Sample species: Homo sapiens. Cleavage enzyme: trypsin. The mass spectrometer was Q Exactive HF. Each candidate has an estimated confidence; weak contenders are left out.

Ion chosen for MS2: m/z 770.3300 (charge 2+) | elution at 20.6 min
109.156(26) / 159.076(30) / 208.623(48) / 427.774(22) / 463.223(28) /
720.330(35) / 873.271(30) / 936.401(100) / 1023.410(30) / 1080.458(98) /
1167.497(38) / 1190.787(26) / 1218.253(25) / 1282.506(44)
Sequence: ASVDSGSSEEQGGSSR - very likely, 90%
Theoretical neutral mass: 1538.6445 Da
Intensity explained: 64%
Backbone bonds with an ion: 7 of 15
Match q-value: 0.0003
Protein's organism: Homo sapiens
Precursor neutral mass: 1538.645 Da
Interpreted peaks: y9 936.401, y11 1080.458, y13 1282.506, y12 1167.497, y7 720.330, b2 159.076, y5 463.223